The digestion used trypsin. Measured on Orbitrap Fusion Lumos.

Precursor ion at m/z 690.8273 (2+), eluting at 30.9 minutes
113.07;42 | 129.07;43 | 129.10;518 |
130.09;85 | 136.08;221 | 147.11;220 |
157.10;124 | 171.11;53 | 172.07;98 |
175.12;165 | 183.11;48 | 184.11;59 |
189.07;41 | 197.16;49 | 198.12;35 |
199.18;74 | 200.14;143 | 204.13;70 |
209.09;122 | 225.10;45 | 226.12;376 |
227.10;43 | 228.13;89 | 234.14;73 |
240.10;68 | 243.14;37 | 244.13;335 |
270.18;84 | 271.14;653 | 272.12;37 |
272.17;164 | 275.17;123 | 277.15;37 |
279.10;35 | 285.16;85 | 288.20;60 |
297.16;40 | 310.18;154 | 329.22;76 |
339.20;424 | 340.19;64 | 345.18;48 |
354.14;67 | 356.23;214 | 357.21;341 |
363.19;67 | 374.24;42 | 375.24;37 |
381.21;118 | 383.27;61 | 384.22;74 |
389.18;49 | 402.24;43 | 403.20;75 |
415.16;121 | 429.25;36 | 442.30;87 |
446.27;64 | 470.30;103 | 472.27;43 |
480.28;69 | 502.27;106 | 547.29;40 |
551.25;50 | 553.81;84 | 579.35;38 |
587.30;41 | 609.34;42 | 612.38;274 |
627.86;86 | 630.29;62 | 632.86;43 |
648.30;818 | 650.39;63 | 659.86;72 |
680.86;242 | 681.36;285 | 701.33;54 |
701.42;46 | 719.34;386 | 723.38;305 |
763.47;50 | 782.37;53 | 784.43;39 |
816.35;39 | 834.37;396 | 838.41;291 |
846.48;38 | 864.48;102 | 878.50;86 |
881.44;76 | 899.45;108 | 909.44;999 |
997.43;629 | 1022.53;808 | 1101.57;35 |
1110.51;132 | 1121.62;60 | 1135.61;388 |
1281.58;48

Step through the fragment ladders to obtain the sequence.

The precursor at m/z 690.8273, charge 2+, has a neutral mass of 1379.640 Da.

The y series is read from the C-terminus and starts from water plus a proton (19.018):
y1 147.11: +128.09 = K
y2 234.14: +87.03 = S
y3 363.19: +129.05 = E
y5 551.25: +188.06 = possibly G + M, or S + T
y6 648.30: +97.05 = P
y7 719.34: +71.04 = A
y8 834.37: +115.03 = D
y9 997.43: +163.06 = Y
y10 1110.51: +113.08 = L/I
y12 1281.58: +171.07 = possibly G + N
From the last y ion to the whole peptide (MH+): 99.07 = V

For the b series, read from the N-terminus and start from a proton (1.007):
b(n) 157.10: +156.09 = possibly R, or G + V
b(n) 271.14: +114.04 = N
b(n) 384.22: +113.08 = L/I
b(n) 547.29: +163.07 = Y

From b 157.10, y 1281.58 and the neutral mass: 57.03 = G

From these steps alone: VGNLYDAP[188.06 Da]ESK. Mass does not tell L from I, so L stands for either.

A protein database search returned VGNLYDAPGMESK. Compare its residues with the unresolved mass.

The gap of 188.06 is GM, calculated 188.062.
Its calculated mass is 1379.639 Da, and the precursor gives 1379.640.

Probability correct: 99%
Fragment assignments: {"129.10": "a2", "130.09": "y1-NH3", "136.08": "imm(Y)", "147.11": "y1", "157.10": "b2", "226.12": "APG internal", "234.14": "y2", "243.14": "a3", "271.14": "b3", "285.16": "GNL internal", "345.18": "y3-H2O", "356.23": "a4", "363.19": "y3", "384.22": "b4", "415.16": "PGME internal", "547.29": "b5", "551.25": "y5", "630.29": "y6-H2O", "648.30": "y6", "701.33": "y7-H2O", "719.34": "y7", "816.35": "y8-H2O", "834.37": "y8", "997.43": "y9", "1110.51": "y10", "1281.58": "y12"}